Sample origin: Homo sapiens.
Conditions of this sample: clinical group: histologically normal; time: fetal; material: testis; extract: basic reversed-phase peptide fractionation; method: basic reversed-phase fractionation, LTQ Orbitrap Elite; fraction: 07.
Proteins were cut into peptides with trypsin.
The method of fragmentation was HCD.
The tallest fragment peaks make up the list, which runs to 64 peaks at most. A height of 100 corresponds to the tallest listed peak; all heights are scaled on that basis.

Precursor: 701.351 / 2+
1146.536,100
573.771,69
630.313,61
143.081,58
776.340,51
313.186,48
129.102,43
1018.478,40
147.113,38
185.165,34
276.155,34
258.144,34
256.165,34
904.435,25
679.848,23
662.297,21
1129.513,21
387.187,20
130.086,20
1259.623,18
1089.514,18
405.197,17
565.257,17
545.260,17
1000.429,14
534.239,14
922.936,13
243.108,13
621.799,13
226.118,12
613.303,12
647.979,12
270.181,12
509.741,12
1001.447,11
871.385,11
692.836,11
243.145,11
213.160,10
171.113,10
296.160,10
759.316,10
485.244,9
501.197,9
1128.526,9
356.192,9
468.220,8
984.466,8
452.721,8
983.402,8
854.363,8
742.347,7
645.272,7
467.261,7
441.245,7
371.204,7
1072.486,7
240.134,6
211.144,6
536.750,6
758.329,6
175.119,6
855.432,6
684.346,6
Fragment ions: y1-H2O (129.10) | y1-NH3 (130.09) | b1 (143.08) | y1 (147.11) | int. IG (171.11) | int. NQ (243.11) | int. NK (243.15) | b2 (256.17) | y2-H2O (258.14) | y2 (276.16) | b3 (313.19) | int. IGAN (356.19) | int. KNQ (371.20) | y3-H2O (387.19) | y3 (405.20) | y7++ (452.72) | int. NKNQ (485.24) | int. NQEE (501.20) | y8++ (509.74) | y4 (534.24) | y9-NH3++ (536.75) | y9++ (545.26) | y10-NH3++ (565.26) | y10++ (573.77) | y11-NH3++ (621.80) | y11++ (630.31) | y5-NH3 (645.27) | y5 (662.30) | parent-NH3++ (692.84) | y6-H2O (758.33) | y6-NH3 (759.32) | y6 (776.34) | y7 (904.44) | y8-NH3 (1001.45) | y8 (1018.48) | y9-NH3 (1072.49) | y9 (1089.51) | y10-H2O (1128.53) | y10-NH3 (1129.51) | y10 (1146.54) | y11 (1259.62)
Peptide call: (+43.01)-VIGANKNQEEEK (prob. 0.99)
Theoretical neutral mass: 1400.6896 Da; Explained intensity: 80%; Source protein: Thyroid hormone receptor-associated protein 3 (THRAP3, Q9Y2W1); Taxon: Homo sapiens; Residues whose order the peaks leave open: none